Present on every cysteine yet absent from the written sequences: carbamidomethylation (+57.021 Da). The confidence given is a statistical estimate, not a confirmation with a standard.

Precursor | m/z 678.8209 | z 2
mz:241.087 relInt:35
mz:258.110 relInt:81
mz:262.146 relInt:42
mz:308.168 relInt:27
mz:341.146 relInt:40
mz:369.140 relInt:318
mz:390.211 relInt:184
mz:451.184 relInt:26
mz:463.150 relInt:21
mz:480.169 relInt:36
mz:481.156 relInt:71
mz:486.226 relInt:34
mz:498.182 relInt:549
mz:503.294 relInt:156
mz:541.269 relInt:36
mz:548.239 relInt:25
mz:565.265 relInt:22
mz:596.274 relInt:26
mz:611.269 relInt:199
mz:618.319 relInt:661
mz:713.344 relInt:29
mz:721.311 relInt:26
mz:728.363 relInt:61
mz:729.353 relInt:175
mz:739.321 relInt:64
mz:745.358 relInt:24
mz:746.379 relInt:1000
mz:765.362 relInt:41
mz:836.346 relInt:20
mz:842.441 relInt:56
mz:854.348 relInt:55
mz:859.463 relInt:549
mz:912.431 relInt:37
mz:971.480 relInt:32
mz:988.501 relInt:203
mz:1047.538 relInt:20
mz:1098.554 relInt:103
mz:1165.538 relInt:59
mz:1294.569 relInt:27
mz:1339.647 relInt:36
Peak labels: 262.146: y2, 390.211: y3, 503.294: y4, 618.319: y5, 746.379: y6, 859.463: y7, 988.501: y8, 369.140: b3, 498.182: b4, 611.269: b5, 739.321: b6, 854.348: b7, 728.363: y6-H2O, 729.353: y6-NH3, 842.441: y7-NH3, 971.480: y8-NH3, 1098.554: y9-H2O, 480.169: b4-H2O, 481.156: b4-NH3, 721.311: b6-H2O, 836.346: b7-H2O, 341.146: a3, 258.110: int EQ
Proposed peptides: {"[Glu->pyro-Glu]-EEQELQDIQSR": "75%", "other": "25%"}
Measured neutral mass: 1355.627 Da

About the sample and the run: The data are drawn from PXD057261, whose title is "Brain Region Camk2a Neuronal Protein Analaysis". The sample comes from Mus musculus. Sample conditions: extract: BONCAT-labelled protein enrichment (DBCO beads). Proteins were subjected to digestion with trypsin. Note that the instrument was timsTOF Pro.